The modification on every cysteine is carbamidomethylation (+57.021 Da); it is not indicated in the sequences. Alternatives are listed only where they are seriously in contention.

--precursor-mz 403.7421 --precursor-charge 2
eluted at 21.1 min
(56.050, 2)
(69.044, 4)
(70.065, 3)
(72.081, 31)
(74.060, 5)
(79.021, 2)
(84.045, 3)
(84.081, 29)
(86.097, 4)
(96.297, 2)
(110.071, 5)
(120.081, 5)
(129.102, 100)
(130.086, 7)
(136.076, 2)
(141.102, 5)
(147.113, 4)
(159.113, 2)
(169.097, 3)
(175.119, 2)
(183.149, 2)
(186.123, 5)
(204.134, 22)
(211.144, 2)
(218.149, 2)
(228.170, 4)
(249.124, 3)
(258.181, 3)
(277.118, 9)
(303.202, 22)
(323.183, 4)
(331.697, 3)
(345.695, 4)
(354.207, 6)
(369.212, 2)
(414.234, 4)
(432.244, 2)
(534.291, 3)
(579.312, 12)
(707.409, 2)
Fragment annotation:
- y1, 147.113
- y3, 303.202
- y4, 432.244
- y1-H2O, 129.102
- y1-NH3, 130.086
- y2-H2O, 228.170
- y4-H2O, 414.234
- immonium V, 72.081
- immonium E-H2O, 84.045
- immonium K-NH3, 84.081
- immonium F, 120.081
Possible sequences:
* KFVEGVK	0.65
* KVFEGVK	0.30

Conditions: Sample species: Escherichia coli. Enzyme: trypsin. The spectra come from Q Exactive, and fragmentation was by HCD.